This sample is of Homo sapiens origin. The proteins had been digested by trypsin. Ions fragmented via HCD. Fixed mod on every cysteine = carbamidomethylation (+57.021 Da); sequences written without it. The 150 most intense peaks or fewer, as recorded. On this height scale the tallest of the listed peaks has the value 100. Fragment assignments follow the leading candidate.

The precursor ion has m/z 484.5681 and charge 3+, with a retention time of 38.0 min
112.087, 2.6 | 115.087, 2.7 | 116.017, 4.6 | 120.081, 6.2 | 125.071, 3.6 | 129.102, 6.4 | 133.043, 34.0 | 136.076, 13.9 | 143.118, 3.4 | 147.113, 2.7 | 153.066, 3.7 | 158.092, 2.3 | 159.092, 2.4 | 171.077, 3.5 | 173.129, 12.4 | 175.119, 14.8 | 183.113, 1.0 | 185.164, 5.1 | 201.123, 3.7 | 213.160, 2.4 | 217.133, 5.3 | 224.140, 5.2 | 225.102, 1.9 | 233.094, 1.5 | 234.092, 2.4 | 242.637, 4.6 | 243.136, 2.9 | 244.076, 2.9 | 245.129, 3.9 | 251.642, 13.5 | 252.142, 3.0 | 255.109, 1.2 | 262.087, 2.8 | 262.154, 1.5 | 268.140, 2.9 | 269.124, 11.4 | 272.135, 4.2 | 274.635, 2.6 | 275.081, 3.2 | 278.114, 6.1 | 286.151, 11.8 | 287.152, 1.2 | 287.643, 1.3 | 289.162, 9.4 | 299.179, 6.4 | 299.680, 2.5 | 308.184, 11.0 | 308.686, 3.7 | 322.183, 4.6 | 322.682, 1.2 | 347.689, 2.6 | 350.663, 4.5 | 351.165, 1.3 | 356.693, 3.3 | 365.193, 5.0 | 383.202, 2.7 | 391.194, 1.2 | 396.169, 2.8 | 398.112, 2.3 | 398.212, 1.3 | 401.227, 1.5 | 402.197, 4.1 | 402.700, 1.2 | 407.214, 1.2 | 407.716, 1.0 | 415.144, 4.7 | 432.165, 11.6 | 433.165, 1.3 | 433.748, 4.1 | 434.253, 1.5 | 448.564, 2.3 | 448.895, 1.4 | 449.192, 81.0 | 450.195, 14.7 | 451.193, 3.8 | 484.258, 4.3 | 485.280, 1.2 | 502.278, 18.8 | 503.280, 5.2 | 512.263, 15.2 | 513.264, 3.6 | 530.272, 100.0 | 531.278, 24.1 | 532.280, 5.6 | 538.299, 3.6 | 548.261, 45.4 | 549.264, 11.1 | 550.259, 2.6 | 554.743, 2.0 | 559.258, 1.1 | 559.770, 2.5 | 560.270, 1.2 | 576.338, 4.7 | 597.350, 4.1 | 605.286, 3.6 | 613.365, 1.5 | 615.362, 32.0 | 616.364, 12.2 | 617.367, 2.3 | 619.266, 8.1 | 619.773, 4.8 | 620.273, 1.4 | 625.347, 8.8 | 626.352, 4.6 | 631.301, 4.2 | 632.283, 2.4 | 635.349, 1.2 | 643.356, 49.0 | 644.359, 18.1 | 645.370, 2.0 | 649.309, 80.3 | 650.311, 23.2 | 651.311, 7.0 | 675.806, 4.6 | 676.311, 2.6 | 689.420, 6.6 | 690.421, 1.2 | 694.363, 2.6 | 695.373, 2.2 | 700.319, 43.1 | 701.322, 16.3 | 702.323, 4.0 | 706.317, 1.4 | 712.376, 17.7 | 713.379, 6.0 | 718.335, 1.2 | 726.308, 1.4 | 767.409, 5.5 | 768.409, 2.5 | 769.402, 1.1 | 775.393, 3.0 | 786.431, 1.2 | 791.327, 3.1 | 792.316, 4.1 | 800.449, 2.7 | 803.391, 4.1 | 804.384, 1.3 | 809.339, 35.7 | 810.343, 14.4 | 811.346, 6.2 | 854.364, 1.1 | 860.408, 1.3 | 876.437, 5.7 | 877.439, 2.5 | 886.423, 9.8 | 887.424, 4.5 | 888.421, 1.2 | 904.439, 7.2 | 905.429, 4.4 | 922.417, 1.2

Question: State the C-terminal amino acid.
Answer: Residue: arginine (R).

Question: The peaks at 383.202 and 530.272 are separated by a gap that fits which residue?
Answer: Between the peaks lies a gap of 147.070, matching phenylalanine (F), for which the residue mass is 147.068.

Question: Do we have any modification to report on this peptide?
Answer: No, there is none to report.

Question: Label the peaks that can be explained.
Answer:
- 112.087: imm(R-NH3)
- 120.081: imm(F)
- 133.043: imm(C(cam))
- 158.092: y1-NH3
- 173.129: TV-CO internal
- 175.119: y1
- 183.113: TV-H2O internal
- 201.123: TV internal
- 217.133: PF-CO internal
- 225.102: y3(2+)
- 234.092: CT-CO internal
- 244.076: CT-H2O internal
- 245.129: PF internal
- 262.087: CT internal
- 268.140: b2-H2O
- 269.124: b2-NH3
- 272.135: y2-NH3
- 274.635: y4(2+)
- 275.081: CN internal
- 286.151: b2
- 287.152: b2+i
- 289.162: y2
- 322.183: b5(2+)
- 322.682: b5(2+)+i
- 365.193: b3-H2O
- 383.202: b3
- 396.169: y6-H2O(2+)
- 401.227: RPF internal
- 402.197: b6(2+)
- 402.700: b6(2+)+i
- 432.165: y3-NH3
- 433.165: y3-NH3+i
- 449.192: y3
- 450.195: y3+i
- 502.278: a4
- 503.280: a4+i
- 512.263: b4-H2O
- 513.264: b4-H2O+i
- 530.272: b4
- 531.278: b4+i
- 532.280: b4+2i
- 548.261: y4
- 549.264: y4+i
- 615.362: a5
- 616.364: a5+i
- 617.367: a5+2i
- 625.347: b5-H2O
- 626.352: b5-H2O+i
- 631.301: y5-H2O
- 632.283: y5-NH3
- 643.356: b5
- 644.359: b5+i
- 649.309: y5
- 650.311: y5+i
- 651.311: y5+2i
- 775.393: a6
- 791.327: y6-H2O
- 792.316: y6-NH3
- 803.391: b6
- 809.339: y6
- 810.343: y6+i
- 811.346: y6+2i
- 876.437: a7
- 877.439: a7+i
- 886.423: b7-H2O
- 887.424: b7-H2O+i
- 888.421: b7-H2O+2i
- 904.439: b7
- 922.417: y7

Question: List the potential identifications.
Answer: ERPFICTVCNR
Assignment confidence: very high
Could also be: none

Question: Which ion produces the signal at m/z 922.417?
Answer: Peak m/z 922.417 -> y7: the last 7 residues (ICTVCNR), charge 1+.

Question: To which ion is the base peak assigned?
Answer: The peak at m/z 530.272 is b4: the first 4 residues (ERPF), charge 1+.

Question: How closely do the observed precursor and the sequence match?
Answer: theoretical_mz=484.5676; error=+1.1 ppm.